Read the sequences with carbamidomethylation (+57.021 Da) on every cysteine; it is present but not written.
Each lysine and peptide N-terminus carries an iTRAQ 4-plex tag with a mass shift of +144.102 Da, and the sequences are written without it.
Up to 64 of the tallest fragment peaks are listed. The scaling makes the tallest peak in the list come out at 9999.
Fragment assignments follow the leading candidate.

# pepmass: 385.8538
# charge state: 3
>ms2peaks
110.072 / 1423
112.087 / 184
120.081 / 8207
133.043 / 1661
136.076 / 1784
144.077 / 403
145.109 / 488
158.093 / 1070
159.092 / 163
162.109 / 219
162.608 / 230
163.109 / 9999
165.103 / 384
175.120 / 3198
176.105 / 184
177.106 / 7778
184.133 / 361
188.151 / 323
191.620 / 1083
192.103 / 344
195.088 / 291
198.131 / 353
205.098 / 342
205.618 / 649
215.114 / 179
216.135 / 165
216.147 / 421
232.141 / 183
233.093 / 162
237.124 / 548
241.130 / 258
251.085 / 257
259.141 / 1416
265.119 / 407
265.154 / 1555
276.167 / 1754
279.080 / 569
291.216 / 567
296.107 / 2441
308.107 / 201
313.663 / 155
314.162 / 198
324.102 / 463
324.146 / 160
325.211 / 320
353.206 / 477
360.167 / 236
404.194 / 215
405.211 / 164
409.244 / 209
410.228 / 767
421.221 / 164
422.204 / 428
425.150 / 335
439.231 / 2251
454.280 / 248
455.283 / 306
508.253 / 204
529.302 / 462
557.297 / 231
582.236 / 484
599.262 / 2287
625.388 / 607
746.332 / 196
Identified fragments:
175.120 y1 +R
276.167 y2 +T
439.231 y3 +Y
599.262 y4 +C
746.332 y5 +F
216.147 b1 +A
353.206 b2 +H
177.106 b2^2
410.228 b3 +G
205.618 b3^2
557.297 b4 +F
158.093 y1-NH3
259.141 y2-NH3
421.221 y3-H2O
422.204 y3-NH3
582.236 y4-NH3
188.151 a1
325.211 a2
529.302 a4
195.088 internal HG
205.098 internal GF
237.124 internal YT-CO
265.119 internal YT
296.107 internal CY-CO
308.107 internal FC
324.102 internal CY
425.150 internal CYT
110.072 immonium H
112.087 immonium R-NH3
120.081 immonium F
133.043 immonium C(cam)
136.076 immonium Y
145.109 tag ion
Best candidate: AHGFCYTR
Est. probability: 99%
Modified residues: only the fixed ones; Mass error: -1.5 ppm; From protein: Pyruvate dehydrogenase E1 component subunit alpha, testis-specific form, mitochondrial (Pdha2, P35487); Organism: Mus musculus; Neutral mass: 1154.540 Da; Order taken from the database: none

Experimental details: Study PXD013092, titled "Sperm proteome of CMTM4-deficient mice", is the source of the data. Sample species: Mus musculus. Sample details: material: sperm; itraq mix: Cmtm4 knockout and wild type. The digesting enzyme was trypsin. The measurements were made on Q Exactive.